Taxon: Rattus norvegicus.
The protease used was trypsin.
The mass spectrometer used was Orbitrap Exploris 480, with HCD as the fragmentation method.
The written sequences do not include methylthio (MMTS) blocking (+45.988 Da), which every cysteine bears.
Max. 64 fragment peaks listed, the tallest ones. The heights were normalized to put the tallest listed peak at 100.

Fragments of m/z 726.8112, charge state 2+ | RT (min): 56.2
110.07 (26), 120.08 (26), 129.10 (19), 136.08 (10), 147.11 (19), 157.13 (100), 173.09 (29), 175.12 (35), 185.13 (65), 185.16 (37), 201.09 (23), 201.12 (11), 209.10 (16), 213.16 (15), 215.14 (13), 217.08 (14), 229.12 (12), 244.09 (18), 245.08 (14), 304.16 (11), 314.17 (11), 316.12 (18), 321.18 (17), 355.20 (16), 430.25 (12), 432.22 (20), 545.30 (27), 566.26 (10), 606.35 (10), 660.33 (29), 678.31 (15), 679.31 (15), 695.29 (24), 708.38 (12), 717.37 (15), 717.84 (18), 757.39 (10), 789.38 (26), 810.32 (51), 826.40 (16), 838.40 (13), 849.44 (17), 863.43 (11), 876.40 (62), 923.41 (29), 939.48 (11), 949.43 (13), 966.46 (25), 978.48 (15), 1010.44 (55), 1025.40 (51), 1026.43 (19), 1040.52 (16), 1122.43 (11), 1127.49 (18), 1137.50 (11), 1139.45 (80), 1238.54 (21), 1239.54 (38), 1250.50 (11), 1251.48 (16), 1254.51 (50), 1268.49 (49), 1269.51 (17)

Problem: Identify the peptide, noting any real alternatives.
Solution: ALENCSEDLQER
Confidence: 99%

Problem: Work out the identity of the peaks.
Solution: 175.12 is y1 +R, 304.16 is y2 +E, 432.22 is y3 +Q, 545.30 is y4 +L, 660.33 is y5 +D, 789.38 is y6 +E, 876.40 is y7 +S, 1025.40 is y8 +C, 1139.45 is y9 +N, 1268.49 is y10 +E, 185.13 is b2 +AL, 314.17 is b3 +E, 1122.43 is y9-NH3, 1250.50 is y10-H2O, 1251.48 is y10-NH3, 157.13 is a2
Likely interfering peptide: AEDESLDEFEDR, 2+, precursor 727.80. Ions: 201.09 is b2, 316.12 is b3, 566.26 is y4, 810.32 is y6, 923.41 is y7, 1010.44 is y8, 1254.51 is y10